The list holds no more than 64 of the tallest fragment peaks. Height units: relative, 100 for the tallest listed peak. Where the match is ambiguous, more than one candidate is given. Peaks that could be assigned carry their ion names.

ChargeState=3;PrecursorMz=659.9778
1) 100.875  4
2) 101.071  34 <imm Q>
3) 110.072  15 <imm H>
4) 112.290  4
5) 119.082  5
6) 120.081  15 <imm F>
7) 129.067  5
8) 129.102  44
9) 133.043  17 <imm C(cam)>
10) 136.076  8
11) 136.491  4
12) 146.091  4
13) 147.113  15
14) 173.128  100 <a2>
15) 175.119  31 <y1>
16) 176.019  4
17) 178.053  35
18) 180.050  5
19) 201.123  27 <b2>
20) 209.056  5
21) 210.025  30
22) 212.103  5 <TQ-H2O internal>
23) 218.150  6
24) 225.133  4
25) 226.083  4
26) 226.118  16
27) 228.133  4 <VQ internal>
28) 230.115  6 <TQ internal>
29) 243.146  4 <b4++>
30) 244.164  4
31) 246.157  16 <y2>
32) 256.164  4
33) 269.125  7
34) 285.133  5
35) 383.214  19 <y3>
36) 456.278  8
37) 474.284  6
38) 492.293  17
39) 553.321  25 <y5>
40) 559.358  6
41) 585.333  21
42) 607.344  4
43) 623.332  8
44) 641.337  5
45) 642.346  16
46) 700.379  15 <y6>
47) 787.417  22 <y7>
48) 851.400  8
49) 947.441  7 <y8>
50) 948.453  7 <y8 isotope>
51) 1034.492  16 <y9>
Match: TVQRTQDN[+0.9840]SC[+57.0215]SFGLHAR - 0.50; alternatively TVQRTQ[+0.9840]DNSC[+57.0215]SFGLHAR - 0.25; alternatively TVQ[+0.9840]RTQDNSC[+57.0215]SFGLHAR - 0.20
Organism: Homo sapiens
Precursor neutral mass: 1976.912 Da

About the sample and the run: The sample was prepared from Homo sapiens. The sample: material: colon tissue; method: LC-MS/MS, Q Exactive HF. Cleavage enzyme: trypsin. Dissociation method: HCD.